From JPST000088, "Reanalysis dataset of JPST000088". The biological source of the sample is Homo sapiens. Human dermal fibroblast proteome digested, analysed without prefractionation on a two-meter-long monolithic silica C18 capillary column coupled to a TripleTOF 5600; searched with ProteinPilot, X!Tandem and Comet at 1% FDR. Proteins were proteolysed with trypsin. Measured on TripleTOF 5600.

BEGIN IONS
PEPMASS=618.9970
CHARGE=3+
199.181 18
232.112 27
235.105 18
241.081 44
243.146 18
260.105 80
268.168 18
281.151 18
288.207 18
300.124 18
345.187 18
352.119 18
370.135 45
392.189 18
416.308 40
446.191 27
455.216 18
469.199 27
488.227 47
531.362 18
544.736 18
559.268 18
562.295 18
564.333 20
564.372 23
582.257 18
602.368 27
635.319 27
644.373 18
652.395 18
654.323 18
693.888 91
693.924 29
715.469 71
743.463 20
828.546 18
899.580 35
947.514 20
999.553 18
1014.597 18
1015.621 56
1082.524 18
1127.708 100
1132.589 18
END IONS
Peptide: [Gln->pyro-Glu]-QEEVC[Carbamidomethyl]VIDALLADIRK
Confidence: 0.90
Modified residues: cyclisation to pyroglutamate on the N-terminus and carbamidomethylation on C5; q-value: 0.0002; Protein match: Inverted formin-2 (INF2, Q27J81); Position in protein: 967-982; Protein's organism: Homo sapiens
What each peak is:
m/z 241.081: b2
m/z 352.119: b3-H2O
m/z 416.308: y3
m/z 469.199: b4
m/z 564.333: y10^2+
m/z 602.368: y5
m/z 693.888: y12^2+
m/z 828.546: y7
m/z 899.580: y8
m/z 1014.597: y9